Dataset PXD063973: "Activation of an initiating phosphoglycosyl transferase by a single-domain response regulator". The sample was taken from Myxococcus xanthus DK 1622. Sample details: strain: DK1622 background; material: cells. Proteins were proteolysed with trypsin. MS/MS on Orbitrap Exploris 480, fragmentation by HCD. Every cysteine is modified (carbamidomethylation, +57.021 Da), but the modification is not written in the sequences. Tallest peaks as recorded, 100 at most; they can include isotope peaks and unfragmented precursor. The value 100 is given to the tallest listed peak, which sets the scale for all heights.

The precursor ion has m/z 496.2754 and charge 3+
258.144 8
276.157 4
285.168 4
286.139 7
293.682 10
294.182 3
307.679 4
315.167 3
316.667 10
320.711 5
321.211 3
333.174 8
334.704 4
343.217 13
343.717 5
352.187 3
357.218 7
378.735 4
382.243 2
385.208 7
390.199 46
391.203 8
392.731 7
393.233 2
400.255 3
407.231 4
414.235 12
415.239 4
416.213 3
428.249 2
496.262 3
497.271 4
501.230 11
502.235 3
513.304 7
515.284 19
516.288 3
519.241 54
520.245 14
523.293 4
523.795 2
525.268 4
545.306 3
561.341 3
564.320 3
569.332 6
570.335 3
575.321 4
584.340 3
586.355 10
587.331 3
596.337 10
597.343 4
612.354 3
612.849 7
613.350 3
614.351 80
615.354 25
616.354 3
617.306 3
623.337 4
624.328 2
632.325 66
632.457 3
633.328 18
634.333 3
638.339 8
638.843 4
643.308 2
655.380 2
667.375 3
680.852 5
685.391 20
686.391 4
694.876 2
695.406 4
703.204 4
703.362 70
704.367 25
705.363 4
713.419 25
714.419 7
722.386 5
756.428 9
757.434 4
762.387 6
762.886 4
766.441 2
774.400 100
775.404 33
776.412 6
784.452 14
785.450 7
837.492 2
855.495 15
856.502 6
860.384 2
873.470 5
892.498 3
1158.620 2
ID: VTKADVVAALEGGEK
Certainty: high, 99%
Close rivals: none in contention
Modified residues: none; Molecular formula: C64H111N17O23; Monoisotopic mass: 1485.8039 Da; Mass error: +0.3 ppm; Intensity explained: 78%; Cleavages seen: 10 of 14; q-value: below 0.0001; Source protein: Dihydrolipoamide acetyltransferase component of pyruvate dehydrogenase complex (MXAN_4217, Q1D4N1); Protein's organism: Myxococcus xanthus; Neutral mass: 1485.804 Da
What each peak is:
b5^2 258.144
y2 276.157
int(ADV) 286.139
b6^2 307.679
y3-H2O 315.167
y6^2 316.667
y3 333.174
y7^2 352.187
b7^2 357.218
b4-H2O 382.243
int(ADVV) 385.208
y4 390.199
y4 M+1 391.203
b8^2 392.731
b8^2 M+1 393.233
b4 400.255
int(KADV) 414.235
int(KADV) M+1 415.239
int(TKAD) 416.213
b9^2 428.249
y5-H2O 501.230
y5-H2O M+1 502.235
b5 515.284
b5 M+1 516.288
y5 519.241
y5 M+1 520.245
a6 586.355
b6-H2O 596.337
b6-H2O M+1 597.343
b6 614.351
b6 M+1 615.354
b6 M+2 616.354
y6 632.325
y6 M+1 633.328
y6 M+2 634.333
b7-H2O 695.406
y7 703.362
y7 M+1 704.367
b7 713.419
b7 M+1 714.419
b8-H2O 766.441
y8 774.400
y8 M+1 775.404
y8 M+2 776.412
b8 784.452
b8 M+1 785.450
b9-H2O 837.492
b9 855.495
b9 M+1 856.502
y9 873.470